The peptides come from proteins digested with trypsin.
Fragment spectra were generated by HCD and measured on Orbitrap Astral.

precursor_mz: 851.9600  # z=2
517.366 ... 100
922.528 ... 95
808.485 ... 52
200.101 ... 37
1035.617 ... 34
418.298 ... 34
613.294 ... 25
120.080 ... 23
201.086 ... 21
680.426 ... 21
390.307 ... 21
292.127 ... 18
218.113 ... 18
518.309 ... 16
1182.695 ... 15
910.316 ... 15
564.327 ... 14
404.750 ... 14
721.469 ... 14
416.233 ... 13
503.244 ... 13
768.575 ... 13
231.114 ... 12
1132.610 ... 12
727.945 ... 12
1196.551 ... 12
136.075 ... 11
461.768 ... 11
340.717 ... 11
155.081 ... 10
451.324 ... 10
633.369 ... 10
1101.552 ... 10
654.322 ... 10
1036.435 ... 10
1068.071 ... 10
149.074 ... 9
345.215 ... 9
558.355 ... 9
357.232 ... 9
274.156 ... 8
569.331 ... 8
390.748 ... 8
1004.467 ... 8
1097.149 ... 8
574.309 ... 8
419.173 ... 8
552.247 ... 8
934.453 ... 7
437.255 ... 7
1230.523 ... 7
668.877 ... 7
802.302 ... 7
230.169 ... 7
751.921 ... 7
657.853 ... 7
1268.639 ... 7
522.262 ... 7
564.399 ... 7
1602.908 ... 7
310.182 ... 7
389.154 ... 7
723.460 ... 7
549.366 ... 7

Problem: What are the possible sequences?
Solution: (tmtpro)-LVYQNIFTAMQA 99%

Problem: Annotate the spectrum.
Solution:
| m/z | ion |
|---|---|
| 120.08 | F immonium |
| 136.08 | Y immonium |
| 200.10 | y2-H2O |
| 201.09 | y2-NH3 |
| 218.11 | y2 |
| 292.13 | int YQ |
| 390.31 | a1 |
| 418.30 | b1 |
| 517.37 | b2 |
| 680.43 | b3 |
| 808.49 | b4 |
| 922.53 | b5 |
| 1035.62 | b6 |

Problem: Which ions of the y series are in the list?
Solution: y2.

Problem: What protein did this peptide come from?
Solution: Guanine nucleotide-binding protein subunit alpha-11 (GNA11, P29992), residues 78 to 89; the same sequence is also encoded elsewhere (other genes: 2).

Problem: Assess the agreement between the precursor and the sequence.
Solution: Since the calculated m/z is 851.9615, the error works out to -1.8 ppm.